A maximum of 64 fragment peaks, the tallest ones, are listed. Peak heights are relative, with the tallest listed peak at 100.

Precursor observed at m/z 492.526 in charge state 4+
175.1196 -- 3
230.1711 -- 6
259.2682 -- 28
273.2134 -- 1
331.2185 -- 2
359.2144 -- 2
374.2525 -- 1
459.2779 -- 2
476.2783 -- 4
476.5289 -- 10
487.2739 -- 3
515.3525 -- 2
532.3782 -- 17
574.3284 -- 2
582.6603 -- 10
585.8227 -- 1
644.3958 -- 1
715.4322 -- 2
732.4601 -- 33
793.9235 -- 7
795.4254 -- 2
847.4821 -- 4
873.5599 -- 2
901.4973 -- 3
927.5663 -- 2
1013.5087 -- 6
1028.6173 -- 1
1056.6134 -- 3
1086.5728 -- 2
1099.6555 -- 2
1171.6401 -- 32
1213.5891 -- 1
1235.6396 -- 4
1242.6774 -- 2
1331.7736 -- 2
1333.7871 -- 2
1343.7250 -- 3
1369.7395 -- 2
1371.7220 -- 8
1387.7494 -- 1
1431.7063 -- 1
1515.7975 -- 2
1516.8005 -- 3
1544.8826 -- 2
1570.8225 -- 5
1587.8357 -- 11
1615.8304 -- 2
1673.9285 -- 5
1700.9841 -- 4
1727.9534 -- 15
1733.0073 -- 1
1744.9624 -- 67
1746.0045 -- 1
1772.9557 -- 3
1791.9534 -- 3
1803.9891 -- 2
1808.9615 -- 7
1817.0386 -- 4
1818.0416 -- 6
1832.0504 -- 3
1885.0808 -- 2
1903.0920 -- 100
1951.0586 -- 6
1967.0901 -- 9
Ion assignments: 175.1196 y_1, 230.1711 tag ion, 331.2185 y_3++, 359.2144 b_1, 459.2779 a_2, 476.5289 precursor-CH4SO++++, 487.2739 b_2, 515.3525 y_2-NH3, 532.3782 y_2, 644.3958 y_3-NH3, 715.4322 y_4-NH3, 732.4601 y_4, 847.4821 y_5, 927.5663 b_4-CH4SO, 1056.6134 b_5-CH4SO, 1171.6401 b_6-CH4SO, 1235.6396 b_6, 1242.6774 b_7-CH4SO, 1333.7871 y_7, 1371.7220 b_8-CH4SO, 1544.8826 y_9-CH4SO, 1967.0901 precursor
Candidates:
* [TMT6plex]-EQM[Oxidation]K[TMT6plex]EDAEK[TMT6plex]R | 99%
Chemical formula: C74[13C]12H146N19[15N]3O27S; Theoretical neutral mass: 1966.0762 Da; Explained intensity: 32%; Bonds covered: 8 of 9; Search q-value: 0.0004; Protein match: Trigger factor (tig, P80698); Position in protein: 347-356; Protein's organism: Bacillus subtilis; Residues whose order the peaks leave open: K4-E5

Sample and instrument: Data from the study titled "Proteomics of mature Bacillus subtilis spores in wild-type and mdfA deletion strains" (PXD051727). The specimen is from Bacillus subtilis PY79. Cleavage enzyme: trypsin. The instrument was Orbitrap Fusion.